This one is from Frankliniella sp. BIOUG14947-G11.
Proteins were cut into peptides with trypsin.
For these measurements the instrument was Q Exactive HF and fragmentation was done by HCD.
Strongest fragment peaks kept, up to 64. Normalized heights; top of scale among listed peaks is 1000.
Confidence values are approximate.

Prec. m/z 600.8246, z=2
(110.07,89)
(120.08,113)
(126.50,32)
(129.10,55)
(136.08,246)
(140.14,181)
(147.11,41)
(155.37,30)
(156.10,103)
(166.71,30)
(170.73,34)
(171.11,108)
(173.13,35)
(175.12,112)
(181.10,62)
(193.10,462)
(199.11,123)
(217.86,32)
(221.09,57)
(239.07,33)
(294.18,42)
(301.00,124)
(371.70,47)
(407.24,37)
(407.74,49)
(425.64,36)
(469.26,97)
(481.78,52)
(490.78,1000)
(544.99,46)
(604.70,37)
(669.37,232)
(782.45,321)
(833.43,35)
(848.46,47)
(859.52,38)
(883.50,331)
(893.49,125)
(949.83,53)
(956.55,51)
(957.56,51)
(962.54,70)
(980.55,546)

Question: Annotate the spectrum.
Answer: y1 at 175.12; y3 at 469.26; y4 at 669.37; y5 at 782.45; y6 at 883.50; y7 at 980.55; y7^2+ at 490.78; b2 at 221.09; y7-H2O at 962.54; y7-H2O^2+ at 481.78; a2 at 193.10; int(PT-CO) at 171.11; int(PT-H2O) at 181.10; int(PT) at 199.11; immonium F at 120.08; immonium Y at 136.08

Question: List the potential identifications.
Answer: GYPTLK(lac)FFR
How sure: strong
Other possibilities: none

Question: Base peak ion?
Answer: m/z 490.78 represents y7^2+, namely the last 7 residues (PTLKFFR), charge 2+.

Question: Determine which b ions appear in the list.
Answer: b2.

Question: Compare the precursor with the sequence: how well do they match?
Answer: A theoretical m/z of 600.8242 puts the error at +0.6 ppm.

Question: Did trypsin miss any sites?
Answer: Count: 0.